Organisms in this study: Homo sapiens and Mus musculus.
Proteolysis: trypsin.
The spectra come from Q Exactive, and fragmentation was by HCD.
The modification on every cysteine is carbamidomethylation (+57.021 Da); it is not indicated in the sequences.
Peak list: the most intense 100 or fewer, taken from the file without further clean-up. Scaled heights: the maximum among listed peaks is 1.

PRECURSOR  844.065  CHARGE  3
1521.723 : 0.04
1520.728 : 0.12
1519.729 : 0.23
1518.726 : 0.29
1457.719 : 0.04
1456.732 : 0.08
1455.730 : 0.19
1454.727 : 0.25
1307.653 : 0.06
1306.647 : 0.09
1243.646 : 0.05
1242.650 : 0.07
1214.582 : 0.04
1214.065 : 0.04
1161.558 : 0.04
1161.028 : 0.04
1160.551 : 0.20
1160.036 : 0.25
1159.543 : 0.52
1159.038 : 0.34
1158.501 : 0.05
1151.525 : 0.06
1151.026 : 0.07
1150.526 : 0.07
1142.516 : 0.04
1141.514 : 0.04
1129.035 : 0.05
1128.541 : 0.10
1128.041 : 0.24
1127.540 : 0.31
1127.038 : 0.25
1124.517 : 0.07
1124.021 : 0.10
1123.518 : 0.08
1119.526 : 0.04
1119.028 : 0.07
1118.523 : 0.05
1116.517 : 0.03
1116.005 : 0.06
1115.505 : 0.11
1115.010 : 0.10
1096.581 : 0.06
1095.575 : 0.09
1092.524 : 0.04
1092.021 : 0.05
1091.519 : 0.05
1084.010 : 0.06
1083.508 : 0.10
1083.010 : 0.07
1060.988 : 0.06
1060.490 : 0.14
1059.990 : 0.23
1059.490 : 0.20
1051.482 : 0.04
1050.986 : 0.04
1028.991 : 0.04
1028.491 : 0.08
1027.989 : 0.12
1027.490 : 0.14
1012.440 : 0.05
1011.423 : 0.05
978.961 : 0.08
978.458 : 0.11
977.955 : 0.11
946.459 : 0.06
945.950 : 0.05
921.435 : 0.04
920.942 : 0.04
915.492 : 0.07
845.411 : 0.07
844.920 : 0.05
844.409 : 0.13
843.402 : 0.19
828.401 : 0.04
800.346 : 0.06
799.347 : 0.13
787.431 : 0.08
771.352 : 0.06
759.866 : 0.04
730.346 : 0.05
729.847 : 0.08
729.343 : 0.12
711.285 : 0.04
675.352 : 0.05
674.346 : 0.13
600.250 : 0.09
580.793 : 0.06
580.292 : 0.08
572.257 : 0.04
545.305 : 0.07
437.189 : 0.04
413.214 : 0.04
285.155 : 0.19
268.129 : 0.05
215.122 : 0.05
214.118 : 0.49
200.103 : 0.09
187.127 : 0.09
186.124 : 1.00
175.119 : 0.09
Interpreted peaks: y1 (175.12); y4 (545.31); y5 (674.35); y6 (787.43); y7 (915.49); y9^2+ (580.29); y10 (1306.65); y12 (1518.73); y12^2+ (759.87); y13^2+ (828.40); y15^2+ (920.94); y16^2+ (977.96); y17^2+ (1059.49); y18^2+ (1123.52); y19^2+ (1159.04); b2 (214.12); b3 (285.16); b4 (413.21); y9-CH4SO (1095.58); y10-CH4SO (1242.65); y12-CH4SO (1454.73); y17-CH4SO^2+ (1027.49); y18-CH4SO^2+ (1091.52); y18-NH3^2+ (1115.01); y19-CH4SO^2+ (1127.04); y19-NH3^2+ (1150.53); b3-NH3 (268.13); b14-H2O^2+ (799.35); a2 (186.12); internal-AQ (200.10); internal-NANH (437.19); a2 isotope (187.13); b2 isotope (215.12); y9^2+ isotope (580.79); y5 isotope (675.35); y16^2+ isotope (978.46); y16^2+ 2nd isotope (978.96); y17-CH4SO^2+ isotope (1027.99); y17-CH4SO^2+ 2nd isotope (1028.49); y17-CH4SO^2+ 3rd isotope (1028.99); y17^2+ isotope (1059.99); y17^2+ 2nd isotope (1060.49); y17^2+ 3rd isotope (1060.99); y18-CH4SO^2+ isotope (1092.02); y18-CH4SO^2+ 2nd isotope (1092.52); y9-CH4SO isotope (1096.58); y18-NH3^2+ isotope (1115.51); y18-NH3^2+ 2nd isotope (1116.01); y18^2+ isotope (1124.02); y18^2+ 2nd isotope (1124.52); y19-CH4SO^2+ isotope (1127.54); y19-CH4SO^2+ 2nd isotope (1128.04); y19-CH4SO^2+ 3rd isotope (1128.54); y19-NH3^2+ isotope (1151.03); y19-NH3^2+ 2nd isotope (1151.53); y19^2+ isotope (1159.54); y19^2+ 2nd isotope (1160.04); y10-CH4SO isotope (1243.65); y10 isotope (1307.65); y12-CH4SO isotope (1455.73); y12-CH4SO 2nd isotope (1456.73); y12 isotope (1519.73); y12 2nd isotope (1520.73); y12 3rd isotope (1521.72)
Top hit: NVAQYNANHPDFPM[Oxidation]QIEQLER (prob. 99%)
PTMs: oxidation on M14; Elemental formula: C109H164N32O36S; Theoretical neutral mass: 2529.1707 Da; Explained intensity: 79%; Cleavages seen: 14 of 20; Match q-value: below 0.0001